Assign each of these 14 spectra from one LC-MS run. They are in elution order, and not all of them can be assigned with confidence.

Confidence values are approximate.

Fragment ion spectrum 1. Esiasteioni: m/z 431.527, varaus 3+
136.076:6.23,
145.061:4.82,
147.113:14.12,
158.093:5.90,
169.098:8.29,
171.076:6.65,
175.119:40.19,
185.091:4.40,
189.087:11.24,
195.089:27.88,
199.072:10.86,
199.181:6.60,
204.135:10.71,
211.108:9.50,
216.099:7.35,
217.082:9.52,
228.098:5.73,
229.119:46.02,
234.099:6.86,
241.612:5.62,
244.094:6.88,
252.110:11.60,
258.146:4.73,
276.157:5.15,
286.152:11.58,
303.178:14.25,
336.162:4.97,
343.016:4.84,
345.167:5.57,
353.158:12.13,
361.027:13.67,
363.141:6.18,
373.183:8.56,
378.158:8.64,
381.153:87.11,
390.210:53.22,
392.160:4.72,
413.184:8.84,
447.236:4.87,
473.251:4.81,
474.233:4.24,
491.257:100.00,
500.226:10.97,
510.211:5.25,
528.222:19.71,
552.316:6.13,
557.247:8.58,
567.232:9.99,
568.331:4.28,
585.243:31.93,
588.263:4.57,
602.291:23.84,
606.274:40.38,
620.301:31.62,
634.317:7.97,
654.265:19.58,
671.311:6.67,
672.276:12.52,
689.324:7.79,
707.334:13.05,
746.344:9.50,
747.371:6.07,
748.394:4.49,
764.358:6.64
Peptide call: HGGEFGSETSQR isolated at M+1
Match probability: 99%
Alternative assignments: none found
Mods: none | Intensity explained: 73% | Bond coverage: 10 of 11
Labelled peaks: 145.06 (internal-GS), 158.09 (y1-17), 171.08 (internal-TS-18), 175.12 (y1), 189.09 (internal-TS), 195.09 (b2), 199.07 (internal-SE-18), 216.10 (internal-SQ), 217.08 (internal-SE), 234.10 (b3-18), 244.09 (internal-GGE), 252.11 (b3), 286.15 (y2-17), 303.18 (y2), 345.17 (y6-18(2+)), 353.16 (a4), 363.14 (b4-18), 373.18 (y3-17), 381.15 (b4), 390.21 (y3), 392.16 (b8-18(2+)), 473.25 (y4-18), 474.23 (y4-17), 491.26 (y4), 500.23 (a5), 510.21 (b5-18), 528.22 (b5), 557.25 (a6), 567.23 (b6-18), 585.24 (b6), 602.29 (y5-18), 620.30 (y5), 654.27 (b7-18), 672.28 (b7), 689.32 (y6-18), 707.33 (y6), 746.34 (y7-18), 764.36 (y7)

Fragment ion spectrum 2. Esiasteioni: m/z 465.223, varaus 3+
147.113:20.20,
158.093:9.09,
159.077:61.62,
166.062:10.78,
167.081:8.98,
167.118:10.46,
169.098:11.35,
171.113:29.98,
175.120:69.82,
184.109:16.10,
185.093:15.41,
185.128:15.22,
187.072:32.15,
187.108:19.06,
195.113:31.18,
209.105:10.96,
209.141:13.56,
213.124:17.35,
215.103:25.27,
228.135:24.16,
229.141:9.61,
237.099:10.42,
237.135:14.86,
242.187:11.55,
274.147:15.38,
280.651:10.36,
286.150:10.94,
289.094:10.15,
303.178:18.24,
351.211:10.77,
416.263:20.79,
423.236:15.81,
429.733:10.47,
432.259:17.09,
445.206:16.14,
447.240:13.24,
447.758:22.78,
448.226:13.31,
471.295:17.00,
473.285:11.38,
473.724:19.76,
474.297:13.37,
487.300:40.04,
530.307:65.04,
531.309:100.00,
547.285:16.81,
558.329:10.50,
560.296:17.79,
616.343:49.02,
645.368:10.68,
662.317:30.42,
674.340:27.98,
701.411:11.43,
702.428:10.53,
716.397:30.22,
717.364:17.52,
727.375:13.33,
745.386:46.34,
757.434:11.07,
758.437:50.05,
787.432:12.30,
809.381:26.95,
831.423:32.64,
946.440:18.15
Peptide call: [Delta:H(2)C(2)]-NAHVHFDDKER
Match probability: 70%
Alternative assignments: none found
Labelled peaks: 158.09 (y1-17), 175.12 (y1), 184.11 (a2), 274.15 (y4(2+)), 286.15 (y2-18), 432.26 (y3), 473.72 (y7(2+)), 547.29 (y4), 662.32 (y5), 809.38 (y6), 946.44 (y7)

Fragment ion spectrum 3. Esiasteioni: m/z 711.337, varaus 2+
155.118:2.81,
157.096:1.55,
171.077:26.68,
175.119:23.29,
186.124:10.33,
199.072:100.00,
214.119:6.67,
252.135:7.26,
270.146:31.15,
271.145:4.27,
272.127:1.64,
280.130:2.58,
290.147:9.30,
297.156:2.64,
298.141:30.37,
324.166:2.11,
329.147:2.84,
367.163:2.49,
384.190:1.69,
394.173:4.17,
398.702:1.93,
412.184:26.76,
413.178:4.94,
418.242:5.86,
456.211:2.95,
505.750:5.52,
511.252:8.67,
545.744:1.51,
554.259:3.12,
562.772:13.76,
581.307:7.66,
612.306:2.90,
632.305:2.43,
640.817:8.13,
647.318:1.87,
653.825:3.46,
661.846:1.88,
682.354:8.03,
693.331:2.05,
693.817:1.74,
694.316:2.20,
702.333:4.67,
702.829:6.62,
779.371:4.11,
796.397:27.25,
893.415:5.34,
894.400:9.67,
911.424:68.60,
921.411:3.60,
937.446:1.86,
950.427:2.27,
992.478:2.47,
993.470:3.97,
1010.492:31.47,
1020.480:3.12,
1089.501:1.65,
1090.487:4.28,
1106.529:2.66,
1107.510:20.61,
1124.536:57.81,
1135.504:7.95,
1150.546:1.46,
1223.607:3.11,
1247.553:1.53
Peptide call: [Delta:H(2)C(2)]-DGVNVDNTYKDR
Match probability: 85%
Alternative assignments: none found
Mods: an acetaldehyde adduct on the N-terminus | Intensity explained: 90% | Bond coverage: 11 of 11
Labelled peaks: 157.10 (internal-GV), 171.08 (a2), 175.12 (y1), 186.12 (internal-VN-28), 199.07 (b2), 214.12 (internal-VN), 270.15 (a3), 280.13 (b3-18), 290.15 (y2), 298.14 (b3), 329.15 (internal-NVD), 384.19 (a4), 394.17 (b4-18), 398.70 (y6(2+)), 412.18 (b4), 418.24 (y3), 456.21 (y7(2+)), 505.75 (y8(2+)), 511.25 (b5), 554.26 (y9-17(2+)), 562.77 (y9(2+)), 581.31 (y4), 612.31 (y10(2+)), 632.31 (y11-17(2+)), 640.82 (y11(2+)), 682.35 (y5), 702.33 (prec-18(2+)), 702.83 (prec-17(2+)), 779.37 (y6-17), 796.40 (y6), 893.42 (y7-18), 894.40 (y7-17), 911.42 (y7), 992.48 (y8-18), 993.47 (y8-17), 1010.49 (y8), 1106.53 (y9-18), 1107.51 (y9-17), 1124.54 (y9), 1223.61 (y10), 1247.55 (b11)

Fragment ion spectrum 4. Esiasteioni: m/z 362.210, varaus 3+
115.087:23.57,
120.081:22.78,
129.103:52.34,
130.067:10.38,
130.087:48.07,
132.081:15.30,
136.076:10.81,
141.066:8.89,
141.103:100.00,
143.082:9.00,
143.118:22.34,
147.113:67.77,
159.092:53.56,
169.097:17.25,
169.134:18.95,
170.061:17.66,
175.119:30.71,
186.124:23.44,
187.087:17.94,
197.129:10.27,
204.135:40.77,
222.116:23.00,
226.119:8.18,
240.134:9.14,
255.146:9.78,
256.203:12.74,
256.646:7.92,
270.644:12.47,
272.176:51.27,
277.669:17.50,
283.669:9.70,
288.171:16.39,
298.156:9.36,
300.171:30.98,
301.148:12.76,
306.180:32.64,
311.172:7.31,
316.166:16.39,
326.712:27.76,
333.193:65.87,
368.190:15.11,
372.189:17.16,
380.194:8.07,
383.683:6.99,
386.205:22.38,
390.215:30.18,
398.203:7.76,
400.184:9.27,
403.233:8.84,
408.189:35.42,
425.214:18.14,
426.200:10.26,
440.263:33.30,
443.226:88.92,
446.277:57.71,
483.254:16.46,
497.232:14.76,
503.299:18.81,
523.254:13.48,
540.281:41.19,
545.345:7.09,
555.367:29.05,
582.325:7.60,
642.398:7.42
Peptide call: AAK[Carbamidomethyl]DPVLWK
Match probability: 50%
Alternative assignments: [Carbamidomethyl]-AAKDPVLWK 20%
Same sequence; the site is what is uncertain.
Labelled peaks (top candidate): 115.09 (a2), 129.10 (y1-18), 130.09 (y1-17), 143.08 (b2), 147.11 (y1), 159.09 (imm(W)), 222.12 (b4(2+)), 270.64 (b5(2+)), 311.17 (b3-17), 316.17 (y2-17), 333.19 (y2), 372.19 (internal-AK[Carbamidomethyl]D), 398.20 (internal-K[Carbamidomethyl]DP), 425.21 (b4-18), 426.20 (b4-17), 443.23 (b4), 446.28 (y3), 523.25 (b5-17), 540.28 (b5), 545.35 (y4), 642.40 (y5)

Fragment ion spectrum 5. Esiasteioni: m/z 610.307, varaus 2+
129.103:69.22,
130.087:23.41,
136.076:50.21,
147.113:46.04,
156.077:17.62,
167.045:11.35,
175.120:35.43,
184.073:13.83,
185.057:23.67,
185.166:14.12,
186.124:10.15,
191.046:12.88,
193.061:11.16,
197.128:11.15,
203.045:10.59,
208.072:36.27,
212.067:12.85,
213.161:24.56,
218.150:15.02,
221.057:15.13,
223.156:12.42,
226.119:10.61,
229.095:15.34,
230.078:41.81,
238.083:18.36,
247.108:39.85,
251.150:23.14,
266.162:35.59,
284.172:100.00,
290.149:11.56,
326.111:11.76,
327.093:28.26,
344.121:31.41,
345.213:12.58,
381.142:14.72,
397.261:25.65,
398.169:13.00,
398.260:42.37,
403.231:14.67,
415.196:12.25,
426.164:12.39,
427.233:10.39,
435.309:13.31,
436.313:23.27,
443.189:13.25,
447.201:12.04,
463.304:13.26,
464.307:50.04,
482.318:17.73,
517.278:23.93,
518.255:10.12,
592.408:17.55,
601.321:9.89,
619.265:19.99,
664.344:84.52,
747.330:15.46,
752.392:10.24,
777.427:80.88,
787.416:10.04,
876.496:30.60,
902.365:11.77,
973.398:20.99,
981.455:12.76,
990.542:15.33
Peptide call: NN[Deamidated]NVIFNNAAK
Match probability: 70%
Alternative assignments: N[Deamidated]NNVIFNNAAK 25%
Same sequence; the site is what is uncertain.
Species: Bombyx mori
Labelled peaks (top candidate): 129.10 (y1-18), 130.09 (y1-17), 147.11 (y1), 212.07 (b2-18), 218.15 (y2), 230.08 (b2), 326.11 (b3-18), 327.09 (b3-17), 344.12 (b3), 403.23 (y4), 415.20 (a4), 426.16 (b4-17), 443.19 (b4), 447.20 (internal-FNNA), 517.28 (y5), 664.34 (y6), 777.43 (y7), 876.50 (y8), 990.54 (y9)

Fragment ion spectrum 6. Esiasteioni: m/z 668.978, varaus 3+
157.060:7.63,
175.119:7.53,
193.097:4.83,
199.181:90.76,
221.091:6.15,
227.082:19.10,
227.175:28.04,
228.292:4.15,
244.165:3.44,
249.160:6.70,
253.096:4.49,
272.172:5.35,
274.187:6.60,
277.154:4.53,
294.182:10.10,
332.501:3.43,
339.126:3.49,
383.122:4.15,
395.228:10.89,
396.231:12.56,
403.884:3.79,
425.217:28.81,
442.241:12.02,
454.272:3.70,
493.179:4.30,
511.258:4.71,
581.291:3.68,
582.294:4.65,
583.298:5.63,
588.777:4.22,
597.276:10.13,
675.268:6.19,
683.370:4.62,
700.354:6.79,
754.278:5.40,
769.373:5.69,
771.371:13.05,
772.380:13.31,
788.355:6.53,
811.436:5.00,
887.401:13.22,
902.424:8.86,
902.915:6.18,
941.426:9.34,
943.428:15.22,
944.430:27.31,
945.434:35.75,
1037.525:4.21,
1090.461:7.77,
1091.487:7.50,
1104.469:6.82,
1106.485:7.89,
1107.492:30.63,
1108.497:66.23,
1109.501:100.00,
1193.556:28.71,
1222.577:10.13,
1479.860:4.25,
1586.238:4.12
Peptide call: [Carbamidomethyl]-GSSDDRIIYGDSTADTFK
Match probability: 35%
Alternative assignments: none found
Labelled peaks: 277.15 (y2-17), 294.18 (y2), 395.23 (y3), 581.29 (y5), 675.27 (b6), 769.37 (y7), 788.36 (b7), 902.42 (y16(2+)), 941.43 (y9), 1104.47 (y10)

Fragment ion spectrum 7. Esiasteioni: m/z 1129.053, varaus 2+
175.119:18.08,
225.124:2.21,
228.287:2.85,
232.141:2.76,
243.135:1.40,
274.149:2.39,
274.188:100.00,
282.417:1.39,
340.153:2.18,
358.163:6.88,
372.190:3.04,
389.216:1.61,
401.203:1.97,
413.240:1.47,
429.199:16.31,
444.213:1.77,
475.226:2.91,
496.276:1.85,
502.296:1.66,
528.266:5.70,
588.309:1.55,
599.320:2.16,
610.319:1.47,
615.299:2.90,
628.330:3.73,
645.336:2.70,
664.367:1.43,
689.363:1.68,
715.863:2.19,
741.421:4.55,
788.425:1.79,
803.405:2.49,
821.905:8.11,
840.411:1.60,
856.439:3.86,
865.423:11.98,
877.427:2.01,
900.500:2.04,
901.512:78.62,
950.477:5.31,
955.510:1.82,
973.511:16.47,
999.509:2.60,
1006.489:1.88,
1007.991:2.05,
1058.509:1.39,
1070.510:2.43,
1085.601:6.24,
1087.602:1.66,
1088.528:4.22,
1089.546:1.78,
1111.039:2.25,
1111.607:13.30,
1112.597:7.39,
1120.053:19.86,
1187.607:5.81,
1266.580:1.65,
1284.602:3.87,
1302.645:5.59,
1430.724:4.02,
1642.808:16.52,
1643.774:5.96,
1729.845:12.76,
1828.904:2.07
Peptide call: [Acetyl]-VTDAVSPDKDVDGLNTINEGR
Match probability: 85%
Alternative assignments: none found
Mods: acetylation on the N-terminus | Intensity explained: 42% | Bond coverage: 17 of 20
Labelled peaks: 175.12 (y1), 225.12 (b2-18), 232.14 (y2), 243.14 (b2), 340.15 (b3-18), 358.16 (b3), 401.20 (a4), 429.20 (b4), 475.23 (y4), 528.27 (b5), 588.31 (y5), 615.30 (b6), 689.36 (y6), 715.86 (y13(2+)), 803.41 (y7), 821.91 (y15(2+)), 865.42 (y16(2+)), 950.48 (y18(2+)), 955.51 (y9-18), 973.51 (y9), 1007.99 (y19(2+)), 1058.51 (y20(2+)), 1070.51 (b10), 1088.53 (y10), 1120.05 (prec-18(2+)), 1187.61 (y11), 1266.58 (b12-18), 1284.60 (b12), 1302.65 (y12), 1430.72 (y13), 1642.81 (y15), 1729.85 (y16), 1828.90 (y17)

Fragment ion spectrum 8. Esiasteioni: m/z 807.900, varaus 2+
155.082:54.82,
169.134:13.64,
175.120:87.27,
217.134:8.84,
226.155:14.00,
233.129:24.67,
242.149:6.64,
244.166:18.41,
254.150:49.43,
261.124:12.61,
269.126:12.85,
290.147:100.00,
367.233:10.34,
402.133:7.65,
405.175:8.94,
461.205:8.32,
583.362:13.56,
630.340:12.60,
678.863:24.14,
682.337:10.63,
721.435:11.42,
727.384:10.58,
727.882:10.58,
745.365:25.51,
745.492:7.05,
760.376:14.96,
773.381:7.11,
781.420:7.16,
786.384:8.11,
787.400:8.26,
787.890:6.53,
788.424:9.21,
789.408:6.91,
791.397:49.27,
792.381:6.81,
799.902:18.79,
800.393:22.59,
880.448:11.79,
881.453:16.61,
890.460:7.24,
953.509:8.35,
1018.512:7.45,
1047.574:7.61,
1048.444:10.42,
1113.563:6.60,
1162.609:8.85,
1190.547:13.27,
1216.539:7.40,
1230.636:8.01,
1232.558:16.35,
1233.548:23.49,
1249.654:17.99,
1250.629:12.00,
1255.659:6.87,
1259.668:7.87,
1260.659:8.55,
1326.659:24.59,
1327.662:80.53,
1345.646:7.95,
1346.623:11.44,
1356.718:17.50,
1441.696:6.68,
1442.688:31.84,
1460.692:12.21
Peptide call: [Delta:H(2)C(2)]-AGVLGQMEELRDDR
Match probability: 40%
Alternative assignments: none found
Labelled peaks: 155.08 (b2), 175.12 (y1), 226.16 (a3), 254.15 (b3), 290.15 (y2), 367.23 (b4), 405.18 (y3), 786.38 (y6-17)

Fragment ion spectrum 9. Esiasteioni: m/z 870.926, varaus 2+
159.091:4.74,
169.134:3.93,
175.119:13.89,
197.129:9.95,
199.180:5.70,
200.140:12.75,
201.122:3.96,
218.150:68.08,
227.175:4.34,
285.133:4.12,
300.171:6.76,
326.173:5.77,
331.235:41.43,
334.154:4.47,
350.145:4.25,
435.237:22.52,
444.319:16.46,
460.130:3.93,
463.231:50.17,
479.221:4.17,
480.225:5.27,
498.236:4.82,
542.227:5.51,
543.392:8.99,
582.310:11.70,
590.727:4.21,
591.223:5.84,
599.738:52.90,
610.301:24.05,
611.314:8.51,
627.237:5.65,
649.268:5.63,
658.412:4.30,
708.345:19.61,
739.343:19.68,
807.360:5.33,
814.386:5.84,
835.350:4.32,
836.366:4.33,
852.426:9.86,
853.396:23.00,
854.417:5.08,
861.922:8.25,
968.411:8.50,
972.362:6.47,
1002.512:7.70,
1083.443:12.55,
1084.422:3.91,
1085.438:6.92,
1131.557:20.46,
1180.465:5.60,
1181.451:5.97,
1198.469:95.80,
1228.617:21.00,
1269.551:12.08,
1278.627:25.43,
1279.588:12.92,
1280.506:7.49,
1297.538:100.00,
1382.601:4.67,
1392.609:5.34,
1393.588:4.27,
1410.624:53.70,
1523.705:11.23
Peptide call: none found

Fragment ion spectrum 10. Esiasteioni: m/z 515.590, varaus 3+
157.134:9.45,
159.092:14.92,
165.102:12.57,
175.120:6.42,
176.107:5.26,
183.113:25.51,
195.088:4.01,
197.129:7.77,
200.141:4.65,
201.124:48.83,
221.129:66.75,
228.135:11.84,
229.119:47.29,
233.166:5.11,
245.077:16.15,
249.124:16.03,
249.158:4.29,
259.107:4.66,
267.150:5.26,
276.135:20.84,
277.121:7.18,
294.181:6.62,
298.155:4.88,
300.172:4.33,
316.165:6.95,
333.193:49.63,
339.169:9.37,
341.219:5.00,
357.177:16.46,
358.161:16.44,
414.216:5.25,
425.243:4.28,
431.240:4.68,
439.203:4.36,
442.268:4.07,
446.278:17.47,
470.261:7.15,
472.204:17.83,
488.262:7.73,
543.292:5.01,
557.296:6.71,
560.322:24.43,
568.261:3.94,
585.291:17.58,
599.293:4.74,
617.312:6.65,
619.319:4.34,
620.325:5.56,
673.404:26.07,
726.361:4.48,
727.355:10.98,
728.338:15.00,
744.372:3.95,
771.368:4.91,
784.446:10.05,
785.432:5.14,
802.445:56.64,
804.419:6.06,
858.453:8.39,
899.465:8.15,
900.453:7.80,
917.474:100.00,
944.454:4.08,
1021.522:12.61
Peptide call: TFFQYLQQ[Deamidated]GHFK
Match probability: 95%
Alternative assignments: none found
Mods: deamidation on Q8 | Intensity explained: 17% | Bond coverage: 7 of 11
Labelled peaks: 221.13 (a2), 249.12 (b2), 294.18 (y2), 414.22 (y3-17), 431.24 (y3), 488.26 (y4), 617.31 (y5), 728.34 (y6-17), 858.45 (y7), 1021.52 (y8)

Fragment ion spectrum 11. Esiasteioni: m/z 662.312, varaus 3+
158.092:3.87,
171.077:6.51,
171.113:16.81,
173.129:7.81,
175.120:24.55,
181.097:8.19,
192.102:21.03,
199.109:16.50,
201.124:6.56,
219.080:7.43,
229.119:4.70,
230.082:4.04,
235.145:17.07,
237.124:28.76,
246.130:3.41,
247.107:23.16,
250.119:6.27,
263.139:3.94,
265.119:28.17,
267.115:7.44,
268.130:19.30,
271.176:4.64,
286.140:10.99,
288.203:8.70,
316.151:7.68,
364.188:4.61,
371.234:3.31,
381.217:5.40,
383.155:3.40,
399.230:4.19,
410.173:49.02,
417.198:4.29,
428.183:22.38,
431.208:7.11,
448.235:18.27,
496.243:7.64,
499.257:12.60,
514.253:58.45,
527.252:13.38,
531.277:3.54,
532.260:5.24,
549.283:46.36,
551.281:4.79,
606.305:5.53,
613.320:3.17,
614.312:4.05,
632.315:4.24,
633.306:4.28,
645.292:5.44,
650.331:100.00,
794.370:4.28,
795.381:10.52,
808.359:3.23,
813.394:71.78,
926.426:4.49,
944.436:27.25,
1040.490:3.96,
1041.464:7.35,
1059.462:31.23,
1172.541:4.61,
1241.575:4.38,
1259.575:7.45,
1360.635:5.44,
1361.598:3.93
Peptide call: YTYVPTSLDMYTTC[Carbamidomethyl]LR isolated at M+1
Match probability: 99%
Alternative assignments: none found
Mods: carbamidomethylation on C14 | Intensity explained: 87% | Bond coverage: 14 of 15
Labelled peaks: 158.09 (y1-17), 171.11 (internal-PT-28), 173.13 (internal-SL-28), 175.12 (y1), 181.10 (internal-PT-18), 199.11 (internal-PT), 201.12 (internal-SL), 229.12 (internal-LD), 235.15 (internal-YV-28), 237.12 (a2), 247.11 (b2-18), 263.14 (internal-YV), 265.12 (b2), 268.13 (internal-PTS-18), 271.18 (y2-17), 286.14 (internal-PTS), 288.20 (y2), 316.15 (internal-SLD), 364.19 (internal-TYV), 410.17 (b3-18), 417.20 (internal-TSLD), 428.18 (b3), 431.21 (y3-17), 448.24 (y3), 499.26 (a4), 514.25 (internal-PTSLD), 527.25 (b4), 531.28 (y4-18), 532.26 (y4-17), 549.28 (y4), 632.32 (y5-18), 633.31 (y5-17), 645.29 (internal-PTSLDM), 650.33 (y5), 794.37 (b7-18), 795.38 (y6-18), 813.39 (y6), 926.43 (y7-18), 944.44 (y7), 1040.49 (b9), 1059.46 (y8), 1172.54 (y9), 1241.58 (y10-18), 1259.58 (y10), 1360.64 (y11)

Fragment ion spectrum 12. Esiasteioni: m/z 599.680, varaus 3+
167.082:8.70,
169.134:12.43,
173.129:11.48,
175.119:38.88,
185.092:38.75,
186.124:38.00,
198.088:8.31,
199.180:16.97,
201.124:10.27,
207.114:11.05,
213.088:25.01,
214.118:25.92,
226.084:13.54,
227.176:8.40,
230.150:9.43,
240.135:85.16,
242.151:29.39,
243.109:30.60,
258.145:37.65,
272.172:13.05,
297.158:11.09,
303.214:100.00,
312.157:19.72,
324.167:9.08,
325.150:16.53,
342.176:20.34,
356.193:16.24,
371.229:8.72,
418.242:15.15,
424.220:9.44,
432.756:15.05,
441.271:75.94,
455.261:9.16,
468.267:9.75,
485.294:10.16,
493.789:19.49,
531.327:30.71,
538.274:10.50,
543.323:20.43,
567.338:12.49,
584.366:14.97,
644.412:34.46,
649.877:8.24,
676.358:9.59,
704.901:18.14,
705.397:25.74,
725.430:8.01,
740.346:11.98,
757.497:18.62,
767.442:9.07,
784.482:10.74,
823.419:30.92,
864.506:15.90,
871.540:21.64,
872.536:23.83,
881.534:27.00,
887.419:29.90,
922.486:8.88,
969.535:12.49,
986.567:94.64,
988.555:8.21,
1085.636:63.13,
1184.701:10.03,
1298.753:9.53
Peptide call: GSIIQNVVN[Deamidated]NLIIDKR
Match probability: 75%
Alternative assignments: GSIIQNVVNN[Deamidated]LIIDKR 25%
Same sequence; the site is what is uncertain.
Labelled peaks (top candidate): 173.13 (internal-SI-28), 175.12 (y1), 186.12 (internal-NV-28), 199.18 (internal-II-28), 201.12 (internal-SI), 214.12 (internal-NV), 227.18 (internal-II), 230.15 (a3), 240.14 (b3-18), 242.15 (internal-IQ), 243.11 (internal-QN), 258.15 (b3), 303.21 (y2), 342.18 (internal-QNV), 356.19 (internal-IQN), 371.23 (b4), 418.24 (y3), 455.26 (internal-IQNV), 493.79 (y8(2+)), 531.33 (y4), 543.32 (y9(2+)), 644.41 (y5), 649.88 (y11(2+)), 704.90 (y12-18(2+)), 705.40 (y12-17(2+)), 757.50 (y6), 871.54 (y7), 872.54 (y7 13C), 969.54 (y8-17), 986.57 (y8), 1085.64 (y9), 1184.70 (y10), 1298.75 (y11)

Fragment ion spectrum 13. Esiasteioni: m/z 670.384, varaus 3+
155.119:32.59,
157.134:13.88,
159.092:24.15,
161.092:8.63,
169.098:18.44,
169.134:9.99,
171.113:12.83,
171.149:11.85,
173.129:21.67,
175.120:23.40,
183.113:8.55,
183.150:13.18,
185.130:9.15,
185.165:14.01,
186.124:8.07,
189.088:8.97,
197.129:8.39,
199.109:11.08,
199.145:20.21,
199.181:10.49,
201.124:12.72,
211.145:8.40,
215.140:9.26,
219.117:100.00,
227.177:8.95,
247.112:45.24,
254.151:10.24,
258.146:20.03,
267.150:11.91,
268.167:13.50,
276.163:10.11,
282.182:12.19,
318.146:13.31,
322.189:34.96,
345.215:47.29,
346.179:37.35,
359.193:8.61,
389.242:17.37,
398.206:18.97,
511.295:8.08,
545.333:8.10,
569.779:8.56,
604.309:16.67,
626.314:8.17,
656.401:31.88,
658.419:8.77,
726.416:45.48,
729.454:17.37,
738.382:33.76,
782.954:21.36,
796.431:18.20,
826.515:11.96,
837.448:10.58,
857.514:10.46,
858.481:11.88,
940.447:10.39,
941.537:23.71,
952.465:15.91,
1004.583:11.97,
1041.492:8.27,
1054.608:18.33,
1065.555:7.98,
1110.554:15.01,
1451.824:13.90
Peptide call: M[Oxidation]VVVLPDK[Carbamidomethyl]IDGLPAVLEK
Match probability: 65%
Alternative assignments: M[Oxidation]VVVLPD[Carbamidomethyl]KIDGLPAVLEK 5%
Same sequence; the site is what is uncertain.
Labelled peaks (top candidate): 183.11 (b2-64), 219.12 (a2), 247.11 (b2), 258.15 (y2-18), 268.17 (internal-GLP), 282.18 (b3-64), 346.18 (b3), 389.24 (y3), 398.21 (internal-PDK[Carbamidomethyl]), 626.31 (internal-PDK[Carbamidomethyl]ID), 656.40 (y6), 726.42 (y13(2+)), 782.95 (y14(2+)), 826.52 (y8), 858.48 (b16-18(2+)), 941.54 (y9), 1054.61 (y10), 1451.82 (y13)

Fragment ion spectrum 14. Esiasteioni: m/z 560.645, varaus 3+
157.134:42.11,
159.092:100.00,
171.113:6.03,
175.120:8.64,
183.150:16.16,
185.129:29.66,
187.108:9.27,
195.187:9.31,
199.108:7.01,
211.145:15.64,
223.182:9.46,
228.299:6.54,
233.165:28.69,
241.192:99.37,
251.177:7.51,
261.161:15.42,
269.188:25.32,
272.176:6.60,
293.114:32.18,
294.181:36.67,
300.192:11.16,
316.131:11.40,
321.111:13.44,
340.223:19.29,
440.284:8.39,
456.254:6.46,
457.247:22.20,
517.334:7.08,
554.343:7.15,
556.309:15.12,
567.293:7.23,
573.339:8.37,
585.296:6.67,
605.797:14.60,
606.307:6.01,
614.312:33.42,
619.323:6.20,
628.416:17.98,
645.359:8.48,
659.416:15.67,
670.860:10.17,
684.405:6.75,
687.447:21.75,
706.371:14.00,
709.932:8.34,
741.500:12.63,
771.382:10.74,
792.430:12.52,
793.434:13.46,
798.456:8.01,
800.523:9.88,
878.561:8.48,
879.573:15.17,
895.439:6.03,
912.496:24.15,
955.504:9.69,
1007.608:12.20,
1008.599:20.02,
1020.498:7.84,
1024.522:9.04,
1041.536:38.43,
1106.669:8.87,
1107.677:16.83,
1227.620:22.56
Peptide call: [Acetyl]-LIALWENNKVYFK
Match probability: 75%
Alternative assignments: none found
Labelled peaks: 157.13 (internal-IA-28), 159.09 (imm(W)), 185.13 (internal-IA), 241.19 (a2), 251.18 (b2-18), 269.19 (b2), 294.18 (y2), 316.13 (internal-WE), 340.22 (b3), 456.25 (internal-NNKV), 457.25 (y3), 556.31 (y4), 605.80 (y9-17(2+)), 614.31 (y9(2+)), 670.86 (y10(2+)), 684.41 (y5), 706.37 (y11(2+)), 798.46 (y6), 912.50 (y7), 1024.52 (y8-17), 1041.54 (y8), 1227.62 (y9)

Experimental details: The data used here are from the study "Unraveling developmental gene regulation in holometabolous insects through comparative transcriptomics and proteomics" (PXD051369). Organism(s): Bombyx mori. Recorded for this sample: material: whole animal; time: pupa, day 3 post-pupation; stage: pupa. The peptides come from proteins digested with trypsin. For these measurements the instrument was Orbitrap Exploris 480 and fragmentation was done by HCD.